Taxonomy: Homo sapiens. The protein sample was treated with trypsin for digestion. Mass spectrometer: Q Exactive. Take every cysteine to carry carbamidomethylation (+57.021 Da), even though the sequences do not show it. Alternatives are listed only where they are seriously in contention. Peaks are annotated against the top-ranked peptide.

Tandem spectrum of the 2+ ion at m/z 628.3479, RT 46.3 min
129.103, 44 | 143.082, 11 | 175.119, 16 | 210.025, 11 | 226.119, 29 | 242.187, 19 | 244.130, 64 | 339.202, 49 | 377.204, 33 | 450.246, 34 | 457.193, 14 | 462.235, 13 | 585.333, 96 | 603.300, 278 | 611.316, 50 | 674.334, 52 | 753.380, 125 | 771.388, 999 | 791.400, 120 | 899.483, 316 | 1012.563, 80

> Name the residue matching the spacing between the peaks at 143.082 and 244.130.
Difference 101.048, in line with threonine (T) (residue mass 101.048).

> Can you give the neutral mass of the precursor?
Mass (neutral) 1254.681 Da, computed as (m/z − 1.00728) × 2.

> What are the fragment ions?
377.204  y3 +TEK
603.300  y5 +PE
674.334  y6 +A
771.388  y7 +P
899.483  y8 +K
450.246  y8²⁺
1012.563  y9 +I
143.082  b1 +(+43.01)-V
244.130  b2 +T
129.103  y1-H2O
753.380  y7-H2O
226.119  b2-H2O
339.202  b3-H2O
242.187  int. IK
457.193  int. PETE

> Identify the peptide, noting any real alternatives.
(+43.01)-VTIKPAPETEK (good, 85%); alternatively none of these (speculative, 15%)

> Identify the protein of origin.
Complement C3 (C3, P01024), residues 1365 to 1375.

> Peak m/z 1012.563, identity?
The ion at m/z 1012.563 is y9, corresponding to the last 9 residues (IKPAPETEK), charge 1+.

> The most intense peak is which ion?
m/z 771.388, ion y7, the last 7 residues (PAPETEK), charge 1+.